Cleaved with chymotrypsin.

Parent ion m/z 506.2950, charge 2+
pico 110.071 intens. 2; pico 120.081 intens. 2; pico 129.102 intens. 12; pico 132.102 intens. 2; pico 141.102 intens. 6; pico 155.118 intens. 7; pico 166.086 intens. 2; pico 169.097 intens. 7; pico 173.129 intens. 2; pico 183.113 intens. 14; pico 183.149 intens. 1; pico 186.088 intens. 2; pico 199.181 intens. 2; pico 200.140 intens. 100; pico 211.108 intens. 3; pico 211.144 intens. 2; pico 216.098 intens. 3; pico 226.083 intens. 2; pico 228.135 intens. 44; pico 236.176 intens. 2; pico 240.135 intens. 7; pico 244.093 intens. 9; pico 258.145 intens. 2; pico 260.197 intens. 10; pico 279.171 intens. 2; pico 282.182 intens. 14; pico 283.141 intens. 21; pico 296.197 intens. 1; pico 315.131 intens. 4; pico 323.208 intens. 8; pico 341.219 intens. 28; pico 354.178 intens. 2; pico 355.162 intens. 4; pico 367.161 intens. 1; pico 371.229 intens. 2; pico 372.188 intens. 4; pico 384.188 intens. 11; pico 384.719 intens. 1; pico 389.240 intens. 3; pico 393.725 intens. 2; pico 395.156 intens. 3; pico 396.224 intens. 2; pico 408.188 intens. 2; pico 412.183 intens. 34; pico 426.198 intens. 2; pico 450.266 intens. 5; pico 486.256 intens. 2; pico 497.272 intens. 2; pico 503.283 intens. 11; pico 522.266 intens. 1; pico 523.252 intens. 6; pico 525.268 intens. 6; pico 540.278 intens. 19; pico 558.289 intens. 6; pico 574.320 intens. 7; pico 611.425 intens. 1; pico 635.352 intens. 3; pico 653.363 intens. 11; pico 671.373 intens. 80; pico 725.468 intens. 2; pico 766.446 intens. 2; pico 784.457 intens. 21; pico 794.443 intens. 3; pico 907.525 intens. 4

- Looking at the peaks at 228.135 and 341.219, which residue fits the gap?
  The gap is 113.084, which matches leucine or isoleucine (L/I), residue mass 113.084.

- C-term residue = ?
  Leucine or isoleucine, symbol L/I.

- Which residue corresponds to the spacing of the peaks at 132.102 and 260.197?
  The two peaks differ by 128.095; this matches lysine (K), residue mass 128.095.

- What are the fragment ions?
  132.102: y1
141.102: internal-PA-CO
169.097: internal-PA
183.149: internal-LP-CO
186.088: internal-AN
200.140: a2
211.108: b2-NH3
211.144: internal-LP
216.098: internal-NE-CO
226.083: internal-NE-H2O
228.135: b2
240.135: internal-EK-H2O
244.093: internal-NE
258.145: internal-EK
260.197: y2
282.182: internal-LPA
283.141: internal-PAN
315.131: internal-ANE
323.208: b3-H2O
341.219: b3
354.178: internal-NEK-H2O
371.229: y3-H2O
372.188: internal-NEK
389.240: y3
396.224: internal-LPAN
412.183: internal-PANE
486.256: y4-NH3
503.283: y4
540.278: internal-PANEK
574.320: y5
653.363: y6-H2O
671.373: y6
766.446: y7-H2O
784.457: y7

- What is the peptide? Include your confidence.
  {"NLLPANEKL": 0.99}

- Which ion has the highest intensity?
  m/z 200.140 is identified as a2, representing the first 2 residues (NL), charge 1+, minus CO.

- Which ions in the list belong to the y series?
  y1, y2, y3, y4, y5, y6 and y7.

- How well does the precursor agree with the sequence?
  Calculated m/z 506.2953 implies an error of -0.6 ppm.